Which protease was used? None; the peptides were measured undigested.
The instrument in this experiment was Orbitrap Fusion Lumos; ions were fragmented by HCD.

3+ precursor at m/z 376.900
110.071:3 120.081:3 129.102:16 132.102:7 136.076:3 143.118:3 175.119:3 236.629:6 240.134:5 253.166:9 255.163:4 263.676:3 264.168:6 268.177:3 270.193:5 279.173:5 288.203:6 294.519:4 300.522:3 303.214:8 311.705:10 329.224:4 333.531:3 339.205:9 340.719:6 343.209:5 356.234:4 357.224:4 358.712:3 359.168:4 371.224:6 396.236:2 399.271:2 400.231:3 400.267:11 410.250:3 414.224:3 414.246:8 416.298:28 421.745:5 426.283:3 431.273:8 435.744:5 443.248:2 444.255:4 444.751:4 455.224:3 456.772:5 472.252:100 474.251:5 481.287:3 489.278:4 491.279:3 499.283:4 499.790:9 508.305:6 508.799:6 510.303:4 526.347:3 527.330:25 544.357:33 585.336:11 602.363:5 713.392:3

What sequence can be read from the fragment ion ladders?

With m/z 376.900 and charge 3+, the precursor has a neutral mass of 1127.678 Da.

Start at 19.018 (water plus a proton) and follow the y series from the C-terminus:
y1 132.102: +113.084 = L/I
y2 288.203: +156.101 = R
y3 416.298: +128.095 = K
y4 544.357: +128.059 = Q
From the last y ion to the whole peptide (MH+): 584.33 = a stretch that the mass alone does not identify

b-ion series, N-terminus onward, starting at 1.007 (a proton):
b2 270.193: +269.186 = a gap, perhaps L/I + R
b3 357.224: +87.031 = S
b4 472.252: +115.028 = D
b5 585.336: +113.084 = L/I
b6 713.392: +128.056 = Q
(MH+ - H2O) less the final b ion: 397.28 = a stretch that the mass alone does not identify

So far the sequence reads [269.186 Da]SDLQKRL, with masses in place of the unread parts. L is written for L/I.

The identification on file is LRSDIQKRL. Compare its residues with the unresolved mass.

The gap of 269.186 is LR, calculated 269.185.
The peptide's calculated mass is 1127.677 Da.

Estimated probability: 99%
Peak annotations: 132.102 y(1); 288.203 y(2); 416.298 y(3); 544.357 y(4); 329.224 y(5)++; 508.305 y(8)++; 339.205 y(8)+++; 270.193 b(2); 357.224 b(3); 472.252 b(4); 236.629 b(4)++; 585.336 b(5); 713.392 b(6); 399.271 y(3)-NH3; 526.347 y(4)-H2O; 527.330 y(4)-NH3; 264.168 y(4)-NH3++; 421.745 y(7)-NH3++; 499.790 y(8)-NH3++; 253.166 b(2)-NH3; 455.224 b(4)-NH3; 444.255 a(4); 371.224 precursor-NH3+++; 359.168 internal-RSD